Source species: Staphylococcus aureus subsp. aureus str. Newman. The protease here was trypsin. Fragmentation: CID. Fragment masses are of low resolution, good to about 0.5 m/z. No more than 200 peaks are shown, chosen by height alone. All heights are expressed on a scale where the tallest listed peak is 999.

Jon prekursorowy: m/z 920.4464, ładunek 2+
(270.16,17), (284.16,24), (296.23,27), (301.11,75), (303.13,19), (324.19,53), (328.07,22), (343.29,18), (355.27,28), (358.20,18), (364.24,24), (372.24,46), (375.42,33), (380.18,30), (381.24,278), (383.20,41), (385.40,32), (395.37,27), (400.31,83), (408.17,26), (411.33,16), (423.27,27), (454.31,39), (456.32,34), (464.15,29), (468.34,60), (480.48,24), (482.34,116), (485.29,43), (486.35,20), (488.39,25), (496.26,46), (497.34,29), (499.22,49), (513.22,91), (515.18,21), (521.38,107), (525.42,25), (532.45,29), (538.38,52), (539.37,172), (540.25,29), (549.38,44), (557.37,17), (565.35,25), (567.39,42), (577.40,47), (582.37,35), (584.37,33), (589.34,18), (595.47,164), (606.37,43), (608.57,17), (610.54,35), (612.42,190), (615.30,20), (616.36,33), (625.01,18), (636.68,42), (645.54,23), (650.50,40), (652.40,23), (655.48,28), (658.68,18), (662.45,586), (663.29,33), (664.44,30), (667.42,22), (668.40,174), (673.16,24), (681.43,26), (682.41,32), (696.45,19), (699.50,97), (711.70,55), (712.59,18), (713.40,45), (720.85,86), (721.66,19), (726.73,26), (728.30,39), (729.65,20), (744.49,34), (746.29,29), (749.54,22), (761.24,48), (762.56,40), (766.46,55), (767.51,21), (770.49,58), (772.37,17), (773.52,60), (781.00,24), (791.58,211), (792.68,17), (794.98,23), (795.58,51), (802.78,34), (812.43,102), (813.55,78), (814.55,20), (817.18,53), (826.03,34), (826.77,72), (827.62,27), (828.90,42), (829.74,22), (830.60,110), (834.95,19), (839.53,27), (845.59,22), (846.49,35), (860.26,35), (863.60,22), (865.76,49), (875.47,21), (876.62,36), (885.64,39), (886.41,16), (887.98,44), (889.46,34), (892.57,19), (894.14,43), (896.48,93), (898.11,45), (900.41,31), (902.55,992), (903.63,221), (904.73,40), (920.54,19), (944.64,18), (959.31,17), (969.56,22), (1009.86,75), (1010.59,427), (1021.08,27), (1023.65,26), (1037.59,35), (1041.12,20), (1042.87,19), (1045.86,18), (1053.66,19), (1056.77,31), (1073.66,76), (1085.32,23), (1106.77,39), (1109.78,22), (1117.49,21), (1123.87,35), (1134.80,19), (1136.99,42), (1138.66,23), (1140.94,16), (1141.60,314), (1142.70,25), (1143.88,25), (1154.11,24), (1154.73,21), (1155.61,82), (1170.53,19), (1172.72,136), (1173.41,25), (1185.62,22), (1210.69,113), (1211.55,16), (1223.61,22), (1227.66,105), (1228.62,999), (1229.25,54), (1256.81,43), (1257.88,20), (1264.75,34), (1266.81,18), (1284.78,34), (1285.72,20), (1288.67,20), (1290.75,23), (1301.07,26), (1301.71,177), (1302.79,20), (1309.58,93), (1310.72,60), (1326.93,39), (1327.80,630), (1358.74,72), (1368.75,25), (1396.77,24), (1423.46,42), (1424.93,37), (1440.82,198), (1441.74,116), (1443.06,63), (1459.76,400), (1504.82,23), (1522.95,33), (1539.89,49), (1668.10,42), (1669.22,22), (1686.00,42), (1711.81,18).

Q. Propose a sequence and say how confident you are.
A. GNEVIVSMNEVEGTPEK[Label:13C(6)15N(2)]
How sure: 99%

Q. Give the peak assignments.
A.
- b3, 301.11
- y3-NH3, 364.24
- a4, 372.24
- y3, 381.24
- b4-NH3, 383.20
- b4, 400.31
- y4, 482.34
- b5-NH3, 496.26
- b5, 513.22
- y5-H2O, 521.38
- y5, 539.37
- y5 iso1, 540.25
- b6-NH3, 595.47
- b6, 612.42
- y6, 668.40
- b7-H2O, 681.43
- b7-NH3, 682.41
- b7, 699.50
- y13++, 720.85
- y7, 767.51
- b8-H2O, 812.43
- b8, 830.60
- y8, 896.48
- y9, 1010.59
- b10, 1073.66
- y10, 1141.60
- y10 iso1, 1142.70
- b11-H2O, 1154.73
- b11-NH3, 1155.61
- b11, 1172.72
- y11-H2O, 1210.69
- y11, 1228.62
- b12, 1301.71
- b12 iso1, 1302.79
- y12, 1327.80
- b13, 1358.74
- y13, 1440.82
- b14, 1459.76
- y14, 1539.89

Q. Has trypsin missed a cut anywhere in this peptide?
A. No site was missed.